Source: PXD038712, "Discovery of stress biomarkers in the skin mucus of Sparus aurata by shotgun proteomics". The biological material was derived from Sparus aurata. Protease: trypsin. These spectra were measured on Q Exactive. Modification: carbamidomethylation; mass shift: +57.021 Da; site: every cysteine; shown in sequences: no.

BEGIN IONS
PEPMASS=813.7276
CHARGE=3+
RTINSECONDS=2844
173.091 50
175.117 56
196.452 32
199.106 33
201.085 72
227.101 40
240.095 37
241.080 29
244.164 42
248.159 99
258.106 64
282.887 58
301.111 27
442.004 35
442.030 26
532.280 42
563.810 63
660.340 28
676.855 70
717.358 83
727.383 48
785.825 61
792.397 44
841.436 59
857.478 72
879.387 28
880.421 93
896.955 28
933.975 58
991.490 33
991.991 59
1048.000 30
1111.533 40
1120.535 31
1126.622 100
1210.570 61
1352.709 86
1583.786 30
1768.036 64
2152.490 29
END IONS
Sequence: AEQEDGQVETPEPATPLRQDTK
Probability correct: 0.90
Formula: C101H163N29O41
Calculated monoisotopic mass: 2438.1561 Da
Error: +2.0 ppm
Backbone bonds with an ion: 9 of 21
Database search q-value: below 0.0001
Neutral mass: 2438.161 Da
Marked peaks: a2 = 173.091, int TP = 199.106, b2 = 201.085, int PE = 227.101, int EQ-H2O = 240.095, y2 = 248.159, int EQ = 258.106, int DGQ = 301.111, y10^2 = 563.810, y12^2 = 676.855, y13^2 = 727.383, y15^2 = 841.436, y7 = 857.478, y16-NH3^2 = 896.955, y17^2 = 933.975, y18^2 = 991.490, y18^2 iso1 = 991.991, y20-NH3^2 = 1111.533, y10 = 1126.622, y12 = 1352.709